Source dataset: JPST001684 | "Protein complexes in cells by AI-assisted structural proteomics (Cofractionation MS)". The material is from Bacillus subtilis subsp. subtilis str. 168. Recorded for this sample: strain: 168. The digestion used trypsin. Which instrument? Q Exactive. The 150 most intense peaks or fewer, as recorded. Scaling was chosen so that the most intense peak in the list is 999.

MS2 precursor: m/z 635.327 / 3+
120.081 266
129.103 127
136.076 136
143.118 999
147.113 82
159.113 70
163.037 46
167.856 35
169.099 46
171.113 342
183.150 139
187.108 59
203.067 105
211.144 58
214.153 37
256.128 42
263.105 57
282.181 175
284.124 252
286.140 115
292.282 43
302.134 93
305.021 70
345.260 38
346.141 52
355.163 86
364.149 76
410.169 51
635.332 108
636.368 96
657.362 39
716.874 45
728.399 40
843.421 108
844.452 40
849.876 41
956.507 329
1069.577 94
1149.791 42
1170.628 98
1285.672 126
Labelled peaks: 147.113 y(1) +K, 657.362 y(6), 728.399 y(7) +A, 843.421 y(8) +D, 956.507 y(9) +L, 1069.577 y(10) +I, 1170.628 y(11) +T, 1285.672 y(12) +D, 716.874 y(13)^2 +F, 171.113 b(2) +AV, 286.140 b(3) +D, 129.103 y(1)-H2O, 302.134 y(3)-NH3, 355.163 b(4)-H2O, 143.118 a(2), 635.332 precursor^3, 159.113 int SV-CO, 169.099 int SV-H2O, 187.108 int SV, 203.067 int DS, 263.105 int FD, 346.141 int FDT-H2O, 364.149 int FDT, 120.081 immonium F
Best hit: AVDSVFDTILDALKN[-17.0265]GDK, 0.55
Observed mass: 1902.959 Da